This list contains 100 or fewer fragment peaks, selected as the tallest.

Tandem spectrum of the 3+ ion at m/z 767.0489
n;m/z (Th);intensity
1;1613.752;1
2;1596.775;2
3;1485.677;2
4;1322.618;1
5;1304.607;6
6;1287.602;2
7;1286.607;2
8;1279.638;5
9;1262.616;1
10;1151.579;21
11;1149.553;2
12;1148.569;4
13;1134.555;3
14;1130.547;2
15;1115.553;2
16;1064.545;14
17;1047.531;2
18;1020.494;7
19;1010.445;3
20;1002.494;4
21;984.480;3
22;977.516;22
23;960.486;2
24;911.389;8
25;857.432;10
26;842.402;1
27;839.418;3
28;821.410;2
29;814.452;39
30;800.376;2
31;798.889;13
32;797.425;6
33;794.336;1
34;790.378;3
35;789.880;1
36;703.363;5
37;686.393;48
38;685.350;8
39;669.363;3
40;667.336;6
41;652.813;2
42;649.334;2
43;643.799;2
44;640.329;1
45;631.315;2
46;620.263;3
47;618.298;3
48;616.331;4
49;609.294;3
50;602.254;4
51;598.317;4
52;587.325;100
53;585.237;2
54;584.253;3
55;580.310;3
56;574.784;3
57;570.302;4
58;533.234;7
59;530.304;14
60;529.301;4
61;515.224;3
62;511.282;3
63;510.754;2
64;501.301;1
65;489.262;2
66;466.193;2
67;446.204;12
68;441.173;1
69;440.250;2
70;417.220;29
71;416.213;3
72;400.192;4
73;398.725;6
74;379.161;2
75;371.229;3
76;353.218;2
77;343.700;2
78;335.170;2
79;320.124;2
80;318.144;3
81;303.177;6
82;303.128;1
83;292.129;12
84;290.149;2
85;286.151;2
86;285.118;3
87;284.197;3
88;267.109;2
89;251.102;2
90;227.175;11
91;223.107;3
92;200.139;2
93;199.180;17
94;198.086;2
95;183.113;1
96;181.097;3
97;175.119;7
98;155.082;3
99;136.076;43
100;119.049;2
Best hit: LLGSSASSPGYQSSYQVGINQR 99%
Modifications: none | Formula: C98H155N29O35 | Calculated monoisotopic mass: 2298.1240 Da | Error: +0.4 ppm
Annotated peaks:
imm. Y: 136.076
int(PG): 155.082
y(1): 175.119
a(2): 199.180
int(SY-CO): 223.107
b(2): 227.175
int(SY): 251.102
b(3): 284.197
int(QSS-H2O): 285.118
y(2)-NH3: 286.151
int(YQ): 292.129
int(QSS): 303.128
y(2): 303.177
int(PGY): 318.144
y(6)++: 343.700
b(4)-H2O: 353.218
b(4): 371.229
int(YQS): 379.161
y(3)-NH3: 400.192
y(3): 417.220
b(5)-H2O: 440.250
int(PGYQ): 446.204
int(YQSS): 466.193
y(8)++: 489.262
a(6): 501.301
b(6)-H2O: 511.282
b(6): 529.301
y(4): 530.304
int(PGYQS): 533.234
y(5)-NH3: 570.302
y(5): 587.325
b(7)-H2O: 598.317
b(7): 616.331
int(PGYQSS): 620.263
y(11)-H2O++: 631.315
y(11)++: 640.329
y(6)-NH3: 669.363
b(8)-H2O: 685.350
y(6): 686.393
b(8): 703.363
y(14)-H2O++: 789.880
y(14)-NH3++: 790.378
y(7)-NH3: 797.425
y(14)++: 798.889
y(7): 814.452
b(10)-H2O: 839.418
y(15)++: 842.402
b(10): 857.432
y(8)-NH3: 960.486
y(8): 977.516
b(11)-H2O: 1002.494
b(11): 1020.494
y(9): 1064.545
b(12)-H2O: 1130.547
y(10)-NH3: 1134.555
y(10): 1151.579
y(11)-NH3: 1262.616
y(11): 1279.638
b(14)-H2O: 1304.607
b(14): 1322.618
b(15): 1485.677
y(14): 1596.775
b(16): 1613.752

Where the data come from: The sample originates from Homo sapiens. The sample was digested using trypsin. Fragmentation was done with HCD.